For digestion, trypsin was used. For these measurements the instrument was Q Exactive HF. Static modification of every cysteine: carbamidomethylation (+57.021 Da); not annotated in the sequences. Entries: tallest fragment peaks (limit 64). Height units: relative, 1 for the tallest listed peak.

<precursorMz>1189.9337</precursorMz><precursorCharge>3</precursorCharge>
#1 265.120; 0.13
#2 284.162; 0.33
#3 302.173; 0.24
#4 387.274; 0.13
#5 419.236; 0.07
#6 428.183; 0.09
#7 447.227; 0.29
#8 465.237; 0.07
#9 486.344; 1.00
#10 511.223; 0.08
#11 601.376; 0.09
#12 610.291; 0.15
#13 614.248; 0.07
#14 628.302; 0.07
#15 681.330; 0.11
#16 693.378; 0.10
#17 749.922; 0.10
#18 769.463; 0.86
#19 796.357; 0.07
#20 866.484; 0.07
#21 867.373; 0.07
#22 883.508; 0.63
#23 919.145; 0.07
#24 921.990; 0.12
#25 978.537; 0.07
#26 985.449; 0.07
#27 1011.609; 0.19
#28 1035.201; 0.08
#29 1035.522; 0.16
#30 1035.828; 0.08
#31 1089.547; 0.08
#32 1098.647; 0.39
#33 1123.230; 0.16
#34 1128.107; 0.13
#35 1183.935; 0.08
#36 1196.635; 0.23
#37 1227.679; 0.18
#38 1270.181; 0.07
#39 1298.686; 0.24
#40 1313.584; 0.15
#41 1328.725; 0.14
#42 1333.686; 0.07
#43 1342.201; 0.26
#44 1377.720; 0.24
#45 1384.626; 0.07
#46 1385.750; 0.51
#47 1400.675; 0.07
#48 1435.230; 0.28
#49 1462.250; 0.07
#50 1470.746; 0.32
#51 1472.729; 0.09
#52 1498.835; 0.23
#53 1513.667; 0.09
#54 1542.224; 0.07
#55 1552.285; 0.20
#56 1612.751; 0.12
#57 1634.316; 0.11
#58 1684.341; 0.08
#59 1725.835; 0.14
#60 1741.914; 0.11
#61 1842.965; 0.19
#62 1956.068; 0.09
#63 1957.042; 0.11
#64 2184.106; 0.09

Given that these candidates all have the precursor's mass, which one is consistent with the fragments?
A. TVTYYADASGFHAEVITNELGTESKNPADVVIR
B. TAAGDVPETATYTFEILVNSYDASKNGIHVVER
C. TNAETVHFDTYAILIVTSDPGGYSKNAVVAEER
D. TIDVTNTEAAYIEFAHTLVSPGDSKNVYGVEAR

A, TVTYYADASGFHAEVITNELGTESKNPADVVIR.

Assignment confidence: 99%
Annotated peaks:
int. TY 265.120
b3-H2O 284.162
b3 302.173
y3 387.274
int. TYY 428.183
b4-H2O 447.227
b4 465.237
y4 486.344
y5 601.376
b5-H2O 610.291
b5 628.302
b6-H2O 681.330
y13^2 693.378
y14^2 749.922
y7 769.463
b7-H2O 796.357
y8-NH3 866.484
y8 883.508
y17^2 921.990
y18^2 978.537
y9 1011.609
y30^3 1089.547
y10 1098.647
y31^3 1123.230
y21^2 1128.107
precursor-H2O^3 1183.935
y22^2 1196.635
y11 1227.679
y23^2 1270.181
y24^2 1298.686
b12 1313.584
y12 1328.725
y25-NH3^2 1333.686
y25^2 1342.201
y26^2 1377.720
b13 1384.626
y13 1385.750
y27^2 1435.230
y28-NH3^2 1462.250
y28^2 1470.746
y14 1498.835
b14 1513.667
y29^2 1552.285
b15 1612.751
y31^2 1684.341
b16 1725.835
y16 1741.914
y17 1842.965
y18 1956.068